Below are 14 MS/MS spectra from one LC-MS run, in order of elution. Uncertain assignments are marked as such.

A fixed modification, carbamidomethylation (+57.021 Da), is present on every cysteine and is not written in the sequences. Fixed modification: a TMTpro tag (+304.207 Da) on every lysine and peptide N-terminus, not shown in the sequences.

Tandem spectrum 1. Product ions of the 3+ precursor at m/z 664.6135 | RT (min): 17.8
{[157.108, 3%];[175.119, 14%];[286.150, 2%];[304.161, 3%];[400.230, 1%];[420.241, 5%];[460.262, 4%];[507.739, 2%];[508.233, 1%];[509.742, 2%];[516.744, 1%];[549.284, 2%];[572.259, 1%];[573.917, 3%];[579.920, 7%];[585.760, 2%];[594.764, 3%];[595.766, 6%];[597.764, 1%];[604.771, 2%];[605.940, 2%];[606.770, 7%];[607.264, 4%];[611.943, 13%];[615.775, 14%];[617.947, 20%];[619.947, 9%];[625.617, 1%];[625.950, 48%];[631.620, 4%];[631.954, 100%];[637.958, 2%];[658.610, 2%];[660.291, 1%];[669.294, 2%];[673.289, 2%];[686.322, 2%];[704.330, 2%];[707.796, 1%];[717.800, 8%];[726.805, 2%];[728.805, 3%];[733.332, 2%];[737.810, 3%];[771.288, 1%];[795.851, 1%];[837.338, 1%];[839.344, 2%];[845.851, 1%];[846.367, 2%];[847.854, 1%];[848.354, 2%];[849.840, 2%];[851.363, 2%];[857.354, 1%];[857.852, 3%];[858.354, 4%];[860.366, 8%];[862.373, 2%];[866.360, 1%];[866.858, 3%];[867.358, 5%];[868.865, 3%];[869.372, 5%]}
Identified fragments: 175.119 -> y1 | 304.161 -> y2 | 460.262 -> y3 | 704.330 -> y5 | 516.744 -> y8^2 | 420.241 -> b1 | 549.284 -> b2 | 157.108 -> y1-H2O | 286.150 -> y2-H2O | 686.322 -> y5-H2O | 507.739 -> y8-H2O^2 | 508.233 -> y8-NH3^2 | 572.259 -> y9-H2O^2 | 615.775 -> y10-H3PO4^2 | 673.289 -> y11-H3PO4^2 | 737.810 -> y12-H3PO4^2 | 733.332 -> b4-H3PO4 | 862.373 -> b5-H3PO4 | 509.742 -> b6-H3PO4^2 | 595.766 -> b8-H3PO4^2 | 660.291 -> b9-H3PO4^2 | 717.800 -> b10-H3PO4^2 | 795.851 -> b11-H3PO4^2 | 860.366 -> b12-H3PO4^2 | 631.954 -> parent-H3PO4^3 | 658.610 -> parent-H2O^3
Possible sequences:
#1 DEDS[+79.9663]ERGDEDRER - 99%
Error: -0.2 ppm | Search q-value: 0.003 | Order not shown by the fragments: D3-E5, R6-D8, E9-D10

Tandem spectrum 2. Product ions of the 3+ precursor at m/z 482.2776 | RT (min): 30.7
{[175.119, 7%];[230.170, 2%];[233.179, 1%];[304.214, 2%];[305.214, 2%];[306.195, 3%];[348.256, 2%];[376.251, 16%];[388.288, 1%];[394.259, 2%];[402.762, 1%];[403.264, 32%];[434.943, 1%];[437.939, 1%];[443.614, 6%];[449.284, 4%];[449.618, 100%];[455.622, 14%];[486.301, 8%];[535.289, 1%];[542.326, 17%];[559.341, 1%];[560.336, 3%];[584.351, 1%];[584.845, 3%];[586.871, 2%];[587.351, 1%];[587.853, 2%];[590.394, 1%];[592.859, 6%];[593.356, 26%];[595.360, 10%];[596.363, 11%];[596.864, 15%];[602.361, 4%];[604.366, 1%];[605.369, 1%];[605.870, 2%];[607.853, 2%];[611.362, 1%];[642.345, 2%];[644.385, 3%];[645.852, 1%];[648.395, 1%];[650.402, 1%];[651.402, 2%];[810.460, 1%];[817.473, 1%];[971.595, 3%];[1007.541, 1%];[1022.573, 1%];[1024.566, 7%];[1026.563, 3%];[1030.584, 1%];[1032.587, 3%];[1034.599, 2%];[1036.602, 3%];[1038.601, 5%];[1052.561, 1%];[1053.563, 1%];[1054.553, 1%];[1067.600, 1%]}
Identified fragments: 175.119 -> y1 | 304.214 -> y2^2 | 403.264 -> y4^2 | 535.289 -> y6^2 | 376.251 -> b1 | 590.394 -> y2-NH3 | 394.259 -> y4-H2O^2 | 971.595 -> y6-H3PO4 | 486.301 -> y6-H3PO4^2 | 542.326 -> b3-H3PO4 | 586.871 -> b6-H3PO4^2 | 348.256 -> a1 | 449.618 -> parent-H3PO4^3 | 305.214 -> tag ion
Possible sequences:
#1 APS[+79.9663]PTKR - 40%
#2 APSPT[+79.9663]KR - 15%
#3 none of these - 45%
The doubt is over which residue is modified.

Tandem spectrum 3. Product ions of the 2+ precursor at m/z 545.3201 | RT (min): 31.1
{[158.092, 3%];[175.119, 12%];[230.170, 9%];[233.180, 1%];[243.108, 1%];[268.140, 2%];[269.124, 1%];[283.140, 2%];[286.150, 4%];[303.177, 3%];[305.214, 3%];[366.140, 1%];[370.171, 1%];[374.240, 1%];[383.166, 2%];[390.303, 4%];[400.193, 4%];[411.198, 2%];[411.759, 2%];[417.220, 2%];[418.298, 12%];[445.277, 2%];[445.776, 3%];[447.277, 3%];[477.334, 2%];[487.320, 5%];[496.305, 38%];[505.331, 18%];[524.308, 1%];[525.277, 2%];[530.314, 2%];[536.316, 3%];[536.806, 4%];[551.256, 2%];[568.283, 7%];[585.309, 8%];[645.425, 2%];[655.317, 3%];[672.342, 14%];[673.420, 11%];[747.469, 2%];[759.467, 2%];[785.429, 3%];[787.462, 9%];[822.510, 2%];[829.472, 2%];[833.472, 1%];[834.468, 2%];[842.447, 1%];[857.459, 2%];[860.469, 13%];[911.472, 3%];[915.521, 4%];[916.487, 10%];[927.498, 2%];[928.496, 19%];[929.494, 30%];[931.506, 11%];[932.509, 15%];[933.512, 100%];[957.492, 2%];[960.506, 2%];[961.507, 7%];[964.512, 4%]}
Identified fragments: 175.119 -> y1 | 303.177 -> y2 | 417.220 -> y3 | 585.309 -> y5 | 672.342 -> y6 | 418.298 -> b1 | 505.331 -> b2 | 673.420 -> b4 | 787.462 -> b5 | 915.521 -> b6 | 158.092 -> y1-NH3 | 286.150 -> y2-NH3 | 400.193 -> y3-NH3 | 568.283 -> y5-NH3 | 655.317 -> y6-NH3 | 487.320 -> b2-H2O | 390.303 -> a1 | 477.334 -> a2 | 645.425 -> a4 | 759.467 -> a5 | 536.316 -> parent-H2O^2 | 536.806 -> parent-NH3^2 | 283.140 -> int. PAN | 370.171 -> int. SPAN | 411.198 -> int. PANQ | 305.214 -> tag ion
Possible sequences:
#1 LSPANQR - 75%
#2 none of these - 25%

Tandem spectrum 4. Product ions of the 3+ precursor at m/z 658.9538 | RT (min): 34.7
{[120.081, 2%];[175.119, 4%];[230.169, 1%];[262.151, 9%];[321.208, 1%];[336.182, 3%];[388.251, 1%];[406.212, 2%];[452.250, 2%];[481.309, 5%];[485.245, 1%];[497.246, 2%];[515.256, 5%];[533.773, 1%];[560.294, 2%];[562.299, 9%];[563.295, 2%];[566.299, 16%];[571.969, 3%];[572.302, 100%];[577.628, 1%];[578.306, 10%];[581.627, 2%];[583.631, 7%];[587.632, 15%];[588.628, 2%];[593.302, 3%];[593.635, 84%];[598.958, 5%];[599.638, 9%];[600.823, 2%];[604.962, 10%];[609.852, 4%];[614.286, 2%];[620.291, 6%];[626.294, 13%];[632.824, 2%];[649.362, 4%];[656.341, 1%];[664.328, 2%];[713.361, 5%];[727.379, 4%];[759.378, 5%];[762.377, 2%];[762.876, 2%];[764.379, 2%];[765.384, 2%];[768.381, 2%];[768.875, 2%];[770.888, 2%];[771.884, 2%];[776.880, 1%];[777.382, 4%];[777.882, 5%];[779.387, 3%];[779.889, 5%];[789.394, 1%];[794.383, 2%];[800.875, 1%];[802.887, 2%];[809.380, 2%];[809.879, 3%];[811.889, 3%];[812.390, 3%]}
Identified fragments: 175.119 -> y1 | 262.151 -> y2 | 452.250 -> b1 | 656.341 -> b3 | 713.361 -> b4 | 515.256 -> y5-H3PO4 | 336.182 -> y6-H3PO4^2 | 649.362 -> b4-CH4SO | 632.824 -> b10-H3PO4^2 | 626.294 -> parent-H3PO4^3 | 120.081 -> imm. F
Possible sequences:
#1 M[+15.9949]FGGPGTAS[+79.9663]RPSS[+79.9663]SR - 40%
#2 M[+15.9949]FGGPGTAS[+79.9663]RPS[+79.9663]SSR - 20%
#3 M[+15.9949]FGGPGT[+79.9663]ASRPSS[+79.9663]SR - 15%
#4 M[+15.9949]FGGPGT[+79.9663]ASRPS[+79.9663]SSR - 5%
#5 none of these - 20%
The doubt is over which residue is modified.

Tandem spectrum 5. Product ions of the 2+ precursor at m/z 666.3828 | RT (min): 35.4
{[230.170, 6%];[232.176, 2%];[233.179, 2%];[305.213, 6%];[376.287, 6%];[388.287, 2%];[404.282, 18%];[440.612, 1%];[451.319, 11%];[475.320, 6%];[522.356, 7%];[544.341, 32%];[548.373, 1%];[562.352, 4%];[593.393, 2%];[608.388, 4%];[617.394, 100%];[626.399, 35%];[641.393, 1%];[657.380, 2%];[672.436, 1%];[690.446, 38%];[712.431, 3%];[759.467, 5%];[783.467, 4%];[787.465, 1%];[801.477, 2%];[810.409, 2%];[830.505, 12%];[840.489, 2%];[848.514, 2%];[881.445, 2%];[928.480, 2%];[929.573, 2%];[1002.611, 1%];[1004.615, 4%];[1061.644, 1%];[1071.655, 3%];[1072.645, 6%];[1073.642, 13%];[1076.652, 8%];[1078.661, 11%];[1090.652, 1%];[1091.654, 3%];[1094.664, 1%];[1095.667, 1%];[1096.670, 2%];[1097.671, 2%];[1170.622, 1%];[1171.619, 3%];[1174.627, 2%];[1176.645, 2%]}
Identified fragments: 451.319 -> y1 | 522.356 -> y2 | 593.393 -> y3 | 690.446 -> y4 | 928.480 -> y6 | 404.282 -> b1 | 475.320 -> b2 | 810.409 -> b5 | 881.445 -> b6 | 672.436 -> y4-H2O | 759.467 -> y5-H3PO4 | 830.505 -> y6-H3PO4 | 544.341 -> b3-H3PO4 | 641.393 -> b4-H3PO4 | 712.431 -> b5-H3PO4 | 783.467 -> b6-H3PO4 | 376.287 -> a1 | 617.394 -> parent-H3PO4^2 | 657.380 -> parent-H2O^2 | 305.213 -> tag ion
Possible sequences:
#1 VAS[+79.9663]PAAK - 90%
Error: +0.3 ppm | Order not shown by the fragments: none

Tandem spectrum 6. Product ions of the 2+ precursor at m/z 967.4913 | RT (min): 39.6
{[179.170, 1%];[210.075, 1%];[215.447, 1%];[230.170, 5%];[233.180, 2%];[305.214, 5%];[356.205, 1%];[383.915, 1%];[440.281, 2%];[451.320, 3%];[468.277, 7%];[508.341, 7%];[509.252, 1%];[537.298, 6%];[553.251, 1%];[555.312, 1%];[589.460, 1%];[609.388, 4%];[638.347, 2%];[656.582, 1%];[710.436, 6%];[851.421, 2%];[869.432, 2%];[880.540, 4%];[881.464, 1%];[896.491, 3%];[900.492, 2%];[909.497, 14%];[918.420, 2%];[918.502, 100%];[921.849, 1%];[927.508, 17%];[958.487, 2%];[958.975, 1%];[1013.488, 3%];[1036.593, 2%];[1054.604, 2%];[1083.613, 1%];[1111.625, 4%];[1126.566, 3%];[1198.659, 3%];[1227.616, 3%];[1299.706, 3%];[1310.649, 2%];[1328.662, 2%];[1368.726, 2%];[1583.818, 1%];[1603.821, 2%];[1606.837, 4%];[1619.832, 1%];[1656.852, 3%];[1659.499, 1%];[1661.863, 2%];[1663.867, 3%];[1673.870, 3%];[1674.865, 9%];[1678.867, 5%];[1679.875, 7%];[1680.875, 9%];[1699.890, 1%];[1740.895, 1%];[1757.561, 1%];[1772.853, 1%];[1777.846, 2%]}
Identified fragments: 451.320 -> y1 | 508.341 -> y2 | 609.388 -> y3 | 710.436 -> y4 | 880.540 -> y6 | 1054.604 -> y8 | 1111.625 -> y9 | 1198.659 -> y10 | 1299.706 -> y11 | 468.277 -> b1 | 1036.593 -> y8-H2O | 1368.726 -> y12-H3PO4 | 537.298 -> b2-H3PO4 | 638.347 -> b3-H3PO4 | 869.432 -> b6-H3PO4 | 1013.488 -> b8-H3PO4 | 1126.566 -> b9-H3PO4 | 1227.616 -> b10-H3PO4 | 1328.662 -> b11-H3PO4 | 440.281 -> a1 | 918.502 -> parent-H3PO4^2 | 958.487 -> parent-H2O^2 | 958.975 -> parent-NH3^2 | 305.214 -> tag ion
Possible sequences:
#1 YS[+79.9663]TSGSSGLTTGK - 85%
#2 YST[+79.9663]SGSSGLTTGK - 15%
The doubt is over which residue is modified.
Error: -0.5 ppm | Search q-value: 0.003 | Order not shown by the fragments: G8-L9

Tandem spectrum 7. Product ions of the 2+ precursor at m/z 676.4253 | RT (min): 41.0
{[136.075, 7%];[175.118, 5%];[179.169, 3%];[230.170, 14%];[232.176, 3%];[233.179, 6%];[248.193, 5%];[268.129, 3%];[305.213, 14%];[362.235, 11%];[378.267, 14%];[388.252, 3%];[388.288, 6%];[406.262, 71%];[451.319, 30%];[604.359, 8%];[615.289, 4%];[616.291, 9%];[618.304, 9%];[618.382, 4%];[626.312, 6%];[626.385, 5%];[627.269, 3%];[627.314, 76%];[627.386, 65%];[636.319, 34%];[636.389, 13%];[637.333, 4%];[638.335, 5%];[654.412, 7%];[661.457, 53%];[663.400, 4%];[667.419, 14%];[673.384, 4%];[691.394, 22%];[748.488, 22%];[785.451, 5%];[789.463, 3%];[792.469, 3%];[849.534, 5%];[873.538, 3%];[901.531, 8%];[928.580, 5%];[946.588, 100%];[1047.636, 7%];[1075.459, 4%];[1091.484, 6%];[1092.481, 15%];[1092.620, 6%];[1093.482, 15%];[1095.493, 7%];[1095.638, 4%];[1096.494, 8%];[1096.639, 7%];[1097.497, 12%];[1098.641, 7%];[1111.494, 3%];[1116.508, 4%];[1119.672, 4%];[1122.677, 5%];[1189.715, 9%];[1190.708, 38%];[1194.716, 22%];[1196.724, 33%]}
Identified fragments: 451.319 -> y1 | 661.457 -> y3 | 748.488 -> y4 | 849.534 -> y5 | 946.588 -> y6 | 406.262 -> b1 | 604.359 -> b3 | 691.394 -> b4 | 901.531 -> b6 | 928.580 -> y6-H2O | 673.384 -> b4-H2O | 378.267 -> a1 | 663.400 -> a4 | 873.538 -> a6 | 667.419 -> parent-H2O^2 | 305.213 -> tag ion
Possible sequences:
#1 TPTSPIK - 55%
#2 TPTSPLK - 25%
#3 none of these - 20%
These differ only by I and L, which have the same mass.

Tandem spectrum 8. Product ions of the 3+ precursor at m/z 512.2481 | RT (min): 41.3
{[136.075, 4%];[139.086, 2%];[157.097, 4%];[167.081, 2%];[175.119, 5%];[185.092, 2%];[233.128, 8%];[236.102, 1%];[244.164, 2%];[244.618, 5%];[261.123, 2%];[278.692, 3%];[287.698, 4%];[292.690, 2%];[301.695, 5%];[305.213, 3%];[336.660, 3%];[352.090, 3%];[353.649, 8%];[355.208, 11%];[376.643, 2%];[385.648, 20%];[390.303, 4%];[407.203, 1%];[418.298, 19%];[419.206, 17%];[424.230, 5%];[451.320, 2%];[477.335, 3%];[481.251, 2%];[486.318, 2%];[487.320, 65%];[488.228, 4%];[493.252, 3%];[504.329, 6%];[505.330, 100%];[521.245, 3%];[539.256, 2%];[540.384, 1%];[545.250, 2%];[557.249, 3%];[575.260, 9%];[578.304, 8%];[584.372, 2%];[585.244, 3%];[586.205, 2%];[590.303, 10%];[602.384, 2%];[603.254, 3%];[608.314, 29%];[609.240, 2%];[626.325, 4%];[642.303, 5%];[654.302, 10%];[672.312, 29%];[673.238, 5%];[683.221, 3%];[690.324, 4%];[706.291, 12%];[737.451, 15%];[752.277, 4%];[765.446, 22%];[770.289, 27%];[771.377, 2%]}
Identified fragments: 175.119 -> y1 | 419.206 -> y3 | 586.205 -> y4 | 673.238 -> y5 | 770.289 -> y6 | 385.648 -> y6^2 | 418.298 -> b1 | 505.330 -> b2 | 602.384 -> b3 | 765.446 -> b4 | 355.208 -> y3-CH4SO | 488.228 -> y4-H3PO4 | 244.618 -> y4-H3PO4^2 | 575.260 -> y5-H3PO4 | 609.240 -> y5-CH4SO | 672.312 -> y6-H3PO4 | 706.291 -> y6-CH4SO | 752.277 -> y6-H2O | 336.660 -> y6-H3PO4^2 | 353.649 -> y6-CH4SO^2 | 376.643 -> y6-H2O^2 | 487.320 -> b2-H2O | 584.372 -> b3-H2O | 390.303 -> a1 | 477.335 -> a2 | 737.451 -> a4 | 157.097 -> int. SP-CO | 167.081 -> int. SP-H2O | 185.092 -> int. SP | 233.128 -> int. PY-CO | 261.123 -> int. PY | 352.090 -> int. PSS[+79.9663] | 136.075 -> imm. Y | 305.213 -> tag ion
Possible sequences:
#1 LSPYPSS[+79.9663]PM[+15.9949]R - 99%
Error: +0.1 ppm | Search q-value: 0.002 | Order not shown by the fragments: P8-M9

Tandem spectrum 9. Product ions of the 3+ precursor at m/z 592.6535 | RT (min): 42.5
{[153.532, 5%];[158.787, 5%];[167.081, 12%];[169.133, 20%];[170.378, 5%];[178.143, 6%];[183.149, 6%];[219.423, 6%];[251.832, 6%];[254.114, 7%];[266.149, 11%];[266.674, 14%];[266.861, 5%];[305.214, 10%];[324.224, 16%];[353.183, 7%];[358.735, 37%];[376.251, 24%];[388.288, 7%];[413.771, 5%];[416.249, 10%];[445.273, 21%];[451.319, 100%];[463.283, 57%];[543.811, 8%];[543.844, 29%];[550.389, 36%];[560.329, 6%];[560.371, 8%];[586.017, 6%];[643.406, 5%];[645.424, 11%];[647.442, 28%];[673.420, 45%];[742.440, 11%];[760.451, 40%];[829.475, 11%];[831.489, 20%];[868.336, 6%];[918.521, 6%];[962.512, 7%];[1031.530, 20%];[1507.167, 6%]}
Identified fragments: 451.319 -> y1 | 550.389 -> y2 | 647.442 -> y3 | 324.224 -> y3^2 | 376.251 -> b1 | 463.283 -> b2 | 673.420 -> b4 | 760.451 -> b5 | 962.512 -> b7 | 358.735 -> y4-H3PO4^2 | 831.489 -> y5-H3PO4 | 416.249 -> y5-H3PO4^2 | 918.521 -> y6-H3PO4 | 445.273 -> b2-H2O | 742.440 -> b5-H2O | 829.475 -> b6-H2O | 1031.530 -> b8-H3PO4 | 645.424 -> a4 | 305.214 -> tag ion
Possible sequences:
#1 ASPLSSDS[+79.9663]PVK - 99%
Error: +1.3 ppm | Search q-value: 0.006 | Order not shown by the fragments: P3-L4, S6-D7

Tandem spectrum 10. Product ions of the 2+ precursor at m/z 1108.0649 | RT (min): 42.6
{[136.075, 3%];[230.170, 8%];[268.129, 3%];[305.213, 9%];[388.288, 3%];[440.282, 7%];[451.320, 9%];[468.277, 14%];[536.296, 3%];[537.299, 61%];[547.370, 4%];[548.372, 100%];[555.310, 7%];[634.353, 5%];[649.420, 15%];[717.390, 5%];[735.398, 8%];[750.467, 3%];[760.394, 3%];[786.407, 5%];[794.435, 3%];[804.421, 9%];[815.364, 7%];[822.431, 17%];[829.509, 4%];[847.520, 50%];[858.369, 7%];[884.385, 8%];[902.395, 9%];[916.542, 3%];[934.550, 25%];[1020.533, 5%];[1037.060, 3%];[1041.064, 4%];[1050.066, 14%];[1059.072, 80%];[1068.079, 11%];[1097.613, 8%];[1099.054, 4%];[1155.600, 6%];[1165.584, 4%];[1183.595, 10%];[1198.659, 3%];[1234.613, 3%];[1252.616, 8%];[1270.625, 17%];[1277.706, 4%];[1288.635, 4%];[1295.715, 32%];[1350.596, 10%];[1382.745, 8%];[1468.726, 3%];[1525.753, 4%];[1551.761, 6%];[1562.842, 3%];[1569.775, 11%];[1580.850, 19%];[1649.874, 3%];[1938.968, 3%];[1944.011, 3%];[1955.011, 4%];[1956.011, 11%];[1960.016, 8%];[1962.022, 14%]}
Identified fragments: 451.320 -> y1 | 548.372 -> y2 | 649.420 -> y3 | 750.467 -> y4 | 847.520 -> y5 | 934.550 -> y6 | 1097.613 -> y7 | 1198.659 -> y8 | 1295.715 -> y9 | 1382.745 -> y10 | 1580.850 -> y12 | 468.277 -> b1 | 829.509 -> y5-H2O | 916.542 -> y6-H2O | 1277.706 -> y9-H2O | 1562.842 -> y12-H2O | 1649.874 -> y13-H3PO4 | 537.299 -> b2-H3PO4 | 634.353 -> b3-H3PO4 | 735.398 -> b4-H3PO4 | 815.364 -> b4-H2O | 822.431 -> b5-H3PO4 | 902.395 -> b5-H2O | 1020.533 -> b7-H3PO4 | 1183.595 -> b8-H3PO4 | 1270.625 -> b9-H3PO4 | 1350.596 -> b9-H2O | 1468.726 -> b11-H3PO4 | 1569.775 -> b12-H3PO4 | 440.282 -> a1 | 1059.072 -> parent-H3PO4^2 | 1099.054 -> parent-H2O^2 | 136.075 -> imm. Y | 305.213 -> tag ion
Possible sequences:
#1 YS[+79.9663]PTSPTYSPTTPK - 99%
Error: +2.1 ppm | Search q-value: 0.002 | Order not shown by the fragments: P3-T4

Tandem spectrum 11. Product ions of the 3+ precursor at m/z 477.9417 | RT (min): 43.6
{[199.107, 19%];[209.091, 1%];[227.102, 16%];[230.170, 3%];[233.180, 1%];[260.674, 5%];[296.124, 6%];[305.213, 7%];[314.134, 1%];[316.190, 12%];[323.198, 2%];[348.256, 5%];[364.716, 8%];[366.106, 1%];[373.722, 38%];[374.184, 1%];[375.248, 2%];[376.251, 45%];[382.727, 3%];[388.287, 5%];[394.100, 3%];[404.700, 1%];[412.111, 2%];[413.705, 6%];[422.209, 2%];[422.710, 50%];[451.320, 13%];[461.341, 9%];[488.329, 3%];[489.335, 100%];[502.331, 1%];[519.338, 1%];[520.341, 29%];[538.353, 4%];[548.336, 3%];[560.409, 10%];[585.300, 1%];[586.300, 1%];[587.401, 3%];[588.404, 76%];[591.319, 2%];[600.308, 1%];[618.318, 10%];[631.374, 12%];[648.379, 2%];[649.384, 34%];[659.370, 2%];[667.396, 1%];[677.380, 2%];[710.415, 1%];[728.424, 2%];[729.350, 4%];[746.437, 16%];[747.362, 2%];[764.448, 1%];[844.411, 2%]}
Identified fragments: 451.320 -> y1 | 618.318 -> y2 | 747.362 -> y3 | 374.184 -> y3^2 | 844.411 -> y4 | 422.710 -> y4^2 | 376.251 -> b1 | 489.335 -> b2 | 588.404 -> b3 | 520.341 -> y2-H3PO4 | 600.308 -> y2-H2O | 260.674 -> y2-H3PO4^2 | 649.384 -> y3-H3PO4 | 729.350 -> y3-H2O | 746.437 -> y4-H3PO4 | 373.722 -> y4-H3PO4^2 | 413.705 -> y4-H2O^2 | 348.256 -> a1 | 461.341 -> a2 | 560.409 -> a3 | 199.107 -> int. PE-CO | 209.091 -> int. PE-H2O | 227.102 -> int. PE | 394.100 -> int. PES[+79.9663] | 305.213 -> tag ion
Possible sequences:
#1 AIVPES[+79.9663]K - 95%
Error: +0.1 ppm | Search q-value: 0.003 | Order not shown by the fragments: none

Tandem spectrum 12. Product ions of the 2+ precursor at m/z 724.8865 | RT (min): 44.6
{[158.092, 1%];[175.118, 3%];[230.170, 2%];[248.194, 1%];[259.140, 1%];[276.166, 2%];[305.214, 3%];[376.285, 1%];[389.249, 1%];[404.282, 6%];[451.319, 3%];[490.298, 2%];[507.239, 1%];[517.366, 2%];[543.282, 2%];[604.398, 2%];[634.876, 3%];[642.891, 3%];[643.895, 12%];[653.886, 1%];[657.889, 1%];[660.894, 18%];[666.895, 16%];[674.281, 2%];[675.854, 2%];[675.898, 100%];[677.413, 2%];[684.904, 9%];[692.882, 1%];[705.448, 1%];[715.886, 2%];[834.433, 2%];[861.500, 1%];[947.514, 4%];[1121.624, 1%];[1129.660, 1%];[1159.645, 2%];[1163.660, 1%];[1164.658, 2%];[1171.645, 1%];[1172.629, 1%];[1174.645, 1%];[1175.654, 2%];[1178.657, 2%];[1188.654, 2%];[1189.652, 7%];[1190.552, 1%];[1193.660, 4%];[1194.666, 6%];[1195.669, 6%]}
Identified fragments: 175.118 -> y1 | 276.166 -> y2 | 389.249 -> y3 | 490.298 -> y4 | 404.282 -> b1 | 517.366 -> b2 | 604.398 -> b3 | 705.448 -> b4 | 158.092 -> y1-NH3 | 259.140 -> y2-NH3 | 834.433 -> y8-H3PO4 | 947.514 -> y9-H3PO4 | 861.500 -> b6-H3PO4 | 376.285 -> a1 | 675.898 -> parent-H3PO4^2 | 715.886 -> parent-H2O^2 | 305.214 -> tag ion
Possible sequences:
#1 VLSTS[+79.9663]STLTR - 50%
#2 VLSTSS[+79.9663]TLTR - 45%
The doubt is over which residue is modified.

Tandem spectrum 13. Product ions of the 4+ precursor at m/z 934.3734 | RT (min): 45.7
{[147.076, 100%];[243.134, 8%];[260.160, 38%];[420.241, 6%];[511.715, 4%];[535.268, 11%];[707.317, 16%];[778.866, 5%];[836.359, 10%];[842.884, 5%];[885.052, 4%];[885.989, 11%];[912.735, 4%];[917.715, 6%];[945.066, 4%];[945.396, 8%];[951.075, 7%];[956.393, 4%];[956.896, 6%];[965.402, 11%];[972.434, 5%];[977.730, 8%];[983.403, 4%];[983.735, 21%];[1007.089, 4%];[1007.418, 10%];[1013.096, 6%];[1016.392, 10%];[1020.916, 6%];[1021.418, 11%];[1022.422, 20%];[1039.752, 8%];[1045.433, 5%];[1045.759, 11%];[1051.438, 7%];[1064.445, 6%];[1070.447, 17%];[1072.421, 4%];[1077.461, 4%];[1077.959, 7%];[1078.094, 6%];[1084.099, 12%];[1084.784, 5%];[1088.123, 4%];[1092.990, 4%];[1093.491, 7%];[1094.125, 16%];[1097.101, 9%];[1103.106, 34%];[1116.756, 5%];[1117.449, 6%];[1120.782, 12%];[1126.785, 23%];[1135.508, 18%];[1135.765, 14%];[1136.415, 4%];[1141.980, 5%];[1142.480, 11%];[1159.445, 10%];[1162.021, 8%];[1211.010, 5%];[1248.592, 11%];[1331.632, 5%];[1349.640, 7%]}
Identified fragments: 147.076 -> y1 | 260.160 -> y2 | 420.241 -> b1 | 535.268 -> b2 | 707.317 -> b4 | 836.359 -> b5 | 965.402 -> b6 | 1022.422 -> b7 | 1135.508 -> b8 | 1248.592 -> b9 | 1349.640 -> b10 | 956.393 -> b14^2 | 1020.916 -> b15^2 | 1077.461 -> b16^2 | 1141.980 -> b17^2 | 243.134 -> y2-NH3 | 1331.632 -> b10-H2O | 842.884 -> b13-H3PO4^2 | 1092.990 -> b17-H3PO4^2 | 956.896 -> b14^2 isotope | 1021.418 -> b15^2 isotope | 1077.959 -> b16^2 isotope | 1093.491 -> b17-H3PO4^2 isotope | 1142.480 -> b17^2 isotope
Possible sequences:
#1 DDGDEEGLLTHS[+79.9663]EEELEHS[+79.9663]QDTDADDGALQ - 55%
#2 DDGDEEGLLTHS[+79.9663]EEELEHSQDT[+79.9663]DADDGALQ - 40%
The doubt is over which residue is modified.

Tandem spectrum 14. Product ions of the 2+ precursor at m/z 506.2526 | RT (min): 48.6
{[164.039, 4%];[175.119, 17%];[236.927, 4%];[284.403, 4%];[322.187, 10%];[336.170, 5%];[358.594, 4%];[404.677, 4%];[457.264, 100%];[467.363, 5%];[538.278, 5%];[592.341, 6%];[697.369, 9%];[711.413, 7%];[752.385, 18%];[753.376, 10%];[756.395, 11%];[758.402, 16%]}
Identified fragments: -
Possible sequences: none found

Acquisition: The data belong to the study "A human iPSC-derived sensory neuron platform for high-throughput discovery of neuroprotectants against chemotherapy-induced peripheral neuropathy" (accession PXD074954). The sample was prepared from Homo sapiens. Sample conditions: run type: fraction series; extract: Fe-NTA phosphopeptide enrichment; fraction: 13. Digestion protease: trypsin. Note that the data were acquired on Orbitrap Ascend with HCD fragmentation.